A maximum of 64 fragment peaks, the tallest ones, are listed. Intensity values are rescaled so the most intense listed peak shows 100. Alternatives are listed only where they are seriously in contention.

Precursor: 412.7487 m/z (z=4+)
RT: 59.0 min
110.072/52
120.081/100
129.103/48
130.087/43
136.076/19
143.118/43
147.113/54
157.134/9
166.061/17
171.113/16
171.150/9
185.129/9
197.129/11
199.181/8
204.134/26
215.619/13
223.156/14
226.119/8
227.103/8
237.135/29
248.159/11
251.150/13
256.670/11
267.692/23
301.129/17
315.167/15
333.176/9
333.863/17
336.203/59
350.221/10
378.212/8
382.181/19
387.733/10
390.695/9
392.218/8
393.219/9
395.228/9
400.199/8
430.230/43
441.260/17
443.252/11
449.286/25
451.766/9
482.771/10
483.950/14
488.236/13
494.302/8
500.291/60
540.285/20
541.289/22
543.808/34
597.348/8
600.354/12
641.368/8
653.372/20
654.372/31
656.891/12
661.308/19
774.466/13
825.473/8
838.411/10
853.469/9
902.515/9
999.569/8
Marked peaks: 147.113 y1+, 774.466 y7+, 387.733 y7++, 902.515 y8+, 451.766 y8++, 999.569 y9+, 500.291 y9++, 333.863 y9+++, 543.808 y10++, 600.354 y11++, 656.891 y12++, 483.950 y13+++, 336.203 b3+, 449.286 b4+, 653.372 b12++, 129.103 y1-H2O+, 130.087 y1-NH3+, 443.252 y8-NH3++, 171.150 a2+, 197.129 internal-PV, 223.156 internal-HI-CO, 226.119 internal-PQ, 237.135 internal-VH, 251.150 internal-HI, 350.221 internal-VHI, 110.072 imm H, 120.081 imm F
Putative peptide: VVHIISPQFRAGPVK [very high, 99%]
Modified residues: none; Elemental formula: C77H126N22O18; Monoisotopic mass: 1646.9620 Da; Precursor error: +2.2 ppm; Explained intensity: 56%; Backbone bonds with an ion: 9 of 14; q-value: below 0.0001; Protein: FAT atypical cadherin 1 (Fat1, A0A1L1SQU7); Residues: 353-367; Neutral mass: 1646.966 Da; Order not fixed by the main ion series: F9-G12, P13-V14
Probably mixed in: VYHFNFPEGK (3+, m/z 413.21): 204.134 y2+, 333.176 y3+, 400.199 b3+, 430.230 y4+, 661.308 b5+, 838.411 y7+

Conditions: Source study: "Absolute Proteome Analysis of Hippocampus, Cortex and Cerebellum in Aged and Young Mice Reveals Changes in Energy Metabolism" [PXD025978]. The analysed material came from Mus musculus. The digestion used trypsin. Precursors were fragmented using HCD; instrument: Q Exactive HF.